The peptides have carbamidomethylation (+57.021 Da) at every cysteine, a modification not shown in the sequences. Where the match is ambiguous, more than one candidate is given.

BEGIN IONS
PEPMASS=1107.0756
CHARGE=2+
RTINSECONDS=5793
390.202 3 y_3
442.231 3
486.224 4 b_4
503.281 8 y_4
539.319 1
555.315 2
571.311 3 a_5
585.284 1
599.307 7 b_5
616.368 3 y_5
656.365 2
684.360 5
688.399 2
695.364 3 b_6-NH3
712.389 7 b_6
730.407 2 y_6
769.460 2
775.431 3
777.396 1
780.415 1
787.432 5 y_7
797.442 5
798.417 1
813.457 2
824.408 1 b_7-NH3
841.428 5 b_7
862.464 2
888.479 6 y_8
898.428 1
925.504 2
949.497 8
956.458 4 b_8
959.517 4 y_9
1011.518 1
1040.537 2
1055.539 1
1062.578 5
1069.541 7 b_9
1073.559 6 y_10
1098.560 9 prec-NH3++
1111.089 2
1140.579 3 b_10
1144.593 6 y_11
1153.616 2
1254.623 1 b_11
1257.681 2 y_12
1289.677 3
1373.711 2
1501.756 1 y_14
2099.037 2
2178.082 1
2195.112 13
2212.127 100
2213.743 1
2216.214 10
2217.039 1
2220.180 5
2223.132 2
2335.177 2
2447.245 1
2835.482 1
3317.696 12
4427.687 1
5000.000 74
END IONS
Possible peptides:
1. LEDQLLEDLANATGNILENK (very strong, 99%)
Modifications: none | Molecular formula: C94H157N25O36 | Precursor error: +6.5 ppm | Share of listed intensity explained: 25% | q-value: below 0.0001 | Residues whose order the peaks leave open: L1-Q4, E18-K20

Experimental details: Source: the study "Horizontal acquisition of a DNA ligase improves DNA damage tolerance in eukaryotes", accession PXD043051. The sample is from Adineta vaga. Sample conditions: material: whole animal soluble protein extract. Proteins were proteolysed with trypsin. Data were collected on timsTOF Pro.